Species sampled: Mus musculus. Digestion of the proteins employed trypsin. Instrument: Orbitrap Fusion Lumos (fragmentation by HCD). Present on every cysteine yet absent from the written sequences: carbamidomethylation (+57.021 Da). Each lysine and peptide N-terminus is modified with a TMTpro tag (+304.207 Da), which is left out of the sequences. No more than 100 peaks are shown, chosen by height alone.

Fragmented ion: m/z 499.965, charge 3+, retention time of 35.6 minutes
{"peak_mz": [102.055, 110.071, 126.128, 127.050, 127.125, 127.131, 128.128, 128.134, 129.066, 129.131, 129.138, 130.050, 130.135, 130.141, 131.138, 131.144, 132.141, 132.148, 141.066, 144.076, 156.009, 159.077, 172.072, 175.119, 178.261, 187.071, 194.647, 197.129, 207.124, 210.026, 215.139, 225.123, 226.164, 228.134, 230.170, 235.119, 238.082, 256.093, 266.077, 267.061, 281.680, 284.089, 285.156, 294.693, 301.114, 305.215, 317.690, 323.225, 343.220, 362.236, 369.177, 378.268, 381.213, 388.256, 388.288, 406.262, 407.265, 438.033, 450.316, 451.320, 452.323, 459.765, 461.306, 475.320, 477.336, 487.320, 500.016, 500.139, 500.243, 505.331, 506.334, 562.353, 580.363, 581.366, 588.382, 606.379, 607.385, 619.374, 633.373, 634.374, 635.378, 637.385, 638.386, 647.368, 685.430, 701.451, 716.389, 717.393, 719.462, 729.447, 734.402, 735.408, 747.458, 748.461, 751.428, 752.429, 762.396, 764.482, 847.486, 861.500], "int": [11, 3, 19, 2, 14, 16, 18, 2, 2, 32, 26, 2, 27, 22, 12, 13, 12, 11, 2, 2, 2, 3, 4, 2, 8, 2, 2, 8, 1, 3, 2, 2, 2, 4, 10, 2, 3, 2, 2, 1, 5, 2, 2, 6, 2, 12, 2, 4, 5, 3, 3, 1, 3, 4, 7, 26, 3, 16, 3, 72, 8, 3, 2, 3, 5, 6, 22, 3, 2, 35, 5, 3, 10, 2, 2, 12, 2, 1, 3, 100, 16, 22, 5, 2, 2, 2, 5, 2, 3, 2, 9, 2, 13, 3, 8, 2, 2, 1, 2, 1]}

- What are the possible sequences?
  TVEINGEK
ID confidence: 0.99

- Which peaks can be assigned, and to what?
  imm(E)	102.06
tag reporter	126.13
tag reporter	127.13
tag reporter	127.13
tag reporter	128.13
tag reporter	128.13
tag reporter	129.13
tag reporter	129.14
tag reporter	130.14
tag reporter	130.14
tag reporter	131.14
tag reporter	131.14
tag reporter	132.14
tag reporter	132.15
int. NG-CO	144.08
int. GE-CO	159.08
int. NG	172.07
int. GE	187.07
y1++	226.16
int. IN	228.13
y2-H2O++	281.68
int. ING	285.16
int. NGE	301.11
whole tag	305.22
a1	378.27
b1	406.26
b1 isotope	407.27
y1	451.32
y1 isotope	452.32
a2	477.34
b2-H2O	487.32
b2	505.33
b2 isotope	506.33
y2-H2O	562.35
y2	580.36
y2 isotope	581.37
a3	606.38
a3 isotope	607.39
y3-H2O	619.37
b3	634.37
b3 isotope	635.38
y3	637.39
y3 isotope	638.39
a4	719.46
b4-H2O	729.45
y4-NH3	734.40
y4-NH3 isotope	735.41
b4	747.46
b4 isotope	748.46
y4	751.43
y4 isotope	752.43
y5-NH3	847.49
b5	861.50